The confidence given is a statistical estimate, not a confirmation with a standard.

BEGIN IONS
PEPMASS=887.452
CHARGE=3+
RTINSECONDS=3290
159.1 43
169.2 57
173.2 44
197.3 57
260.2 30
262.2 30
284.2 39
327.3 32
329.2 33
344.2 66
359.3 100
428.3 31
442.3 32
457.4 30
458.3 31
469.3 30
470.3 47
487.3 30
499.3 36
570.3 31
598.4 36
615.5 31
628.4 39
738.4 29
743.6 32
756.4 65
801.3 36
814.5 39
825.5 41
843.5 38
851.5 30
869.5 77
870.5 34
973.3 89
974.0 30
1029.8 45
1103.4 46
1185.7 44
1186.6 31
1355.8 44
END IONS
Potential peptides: {"TASPVFIGSAEGGMGIEELAQKQPDK": "99%"}
PTMs: none
Monoisotopic mass: 2659.3163 Da
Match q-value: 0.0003
Protein: Succinate--CoA ligase [ADP-forming] subunit beta, mitochondrial (Tb10.6k15.3250, Q38AM2)
Residues: 234-259
Species: Trypanosoma brucei
Stretches of unproven order: T1-A2, P4-V5, G8-M14, G15-I16, E17-L19, D25-K26
Fragment annotation: 173.2: b2 | 260.2: b3 | 262.2: y2 | 359.3: y3 | 469.3: y4-H2O | 487.3: y4 | 615.5: y5 | 738.4: b16²⁺ | 743.6: y6 | 801.3: y15²⁺ or y23³⁺ | 814.5: y7 | 973.3: y19²⁺ | 1029.8: y20²⁺ | 1103.4: y21²⁺ | 1185.7: y10 | 1186.6: y10 M+1 | 1355.8: y12

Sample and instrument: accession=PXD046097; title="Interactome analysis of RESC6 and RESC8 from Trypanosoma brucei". Organism of origin: Trypanosoma brucei. The digesting enzyme was trypsin. Spectra were acquired by HCD fragmentation; the instrument was Orbitrap Fusion Lumos. MS2 resolution: low (0.5 m/z tolerance).